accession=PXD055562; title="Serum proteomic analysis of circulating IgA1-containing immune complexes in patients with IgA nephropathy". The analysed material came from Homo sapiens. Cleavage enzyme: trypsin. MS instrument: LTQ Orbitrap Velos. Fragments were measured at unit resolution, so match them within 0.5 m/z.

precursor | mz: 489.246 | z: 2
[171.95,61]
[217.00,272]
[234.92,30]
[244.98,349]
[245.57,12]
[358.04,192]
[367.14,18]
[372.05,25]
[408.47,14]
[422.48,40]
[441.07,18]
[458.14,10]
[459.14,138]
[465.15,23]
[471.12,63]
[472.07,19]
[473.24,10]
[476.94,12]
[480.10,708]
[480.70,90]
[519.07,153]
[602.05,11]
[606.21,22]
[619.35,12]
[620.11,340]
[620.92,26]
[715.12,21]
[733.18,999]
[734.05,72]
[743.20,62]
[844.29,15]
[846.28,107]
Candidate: MLLTFHTD
Posterior probability: 99%
Also possible: nothing close
Modifications: none | Calculated mass: 976.4688 Da | Observed mass: 976.477 Da | Order not shown by the fragments: none
Identified fragments:
217.00: a(2)
234.92: y(2)
244.98: b(2)
358.04: b(3)
372.05: y(3)
441.07: b(4)-H2O
459.14: b(4)
480.10: parent-H2O²⁺
519.07: y(4)
606.21: b(5)
620.11: y(5)
620.92: y(5) isotope
715.12: y(6)-H2O
733.18: y(6)
734.05: y(6) isotope
743.20: b(6)
844.29: b(7)
846.28: y(7)